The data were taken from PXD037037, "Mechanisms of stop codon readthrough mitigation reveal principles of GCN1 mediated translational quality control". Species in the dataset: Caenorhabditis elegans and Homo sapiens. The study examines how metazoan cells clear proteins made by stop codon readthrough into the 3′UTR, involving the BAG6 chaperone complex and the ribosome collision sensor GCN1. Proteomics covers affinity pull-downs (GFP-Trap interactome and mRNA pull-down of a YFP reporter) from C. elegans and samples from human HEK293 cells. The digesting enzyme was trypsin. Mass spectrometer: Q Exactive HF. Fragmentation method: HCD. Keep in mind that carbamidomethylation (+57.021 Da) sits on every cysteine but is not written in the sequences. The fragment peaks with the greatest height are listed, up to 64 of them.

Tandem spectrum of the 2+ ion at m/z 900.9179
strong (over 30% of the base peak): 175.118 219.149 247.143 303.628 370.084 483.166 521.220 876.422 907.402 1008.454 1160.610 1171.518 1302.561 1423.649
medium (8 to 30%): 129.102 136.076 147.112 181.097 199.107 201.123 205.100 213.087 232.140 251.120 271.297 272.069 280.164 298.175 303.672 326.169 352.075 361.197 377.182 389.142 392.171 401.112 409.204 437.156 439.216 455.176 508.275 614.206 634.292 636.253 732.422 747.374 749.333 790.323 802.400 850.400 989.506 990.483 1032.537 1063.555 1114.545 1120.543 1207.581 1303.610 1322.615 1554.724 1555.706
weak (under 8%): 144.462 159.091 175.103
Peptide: VFMTDSMLELLECGR
Certainty: high, 99%
Modified residues: only the fixed ones
Formula: C76H125N19O25S3
Matched intensity: 34%
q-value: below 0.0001
Species: Homo sapiens
Observed mass: 1799.821 Da
Peak identities: 175.118 [y1]; 232.140 [y2]; 392.171 [y3]; 521.220 [y4]; 634.292 [y5]; 747.374 [y6]; 876.422 [y7]; 989.506 [y8]; 1120.543 [y9]; 1207.581 [y10]; 1322.615 [y11]; 1423.649 [y12]; 247.143 [b2]; 907.402 [b8-18]; 219.149 [a2]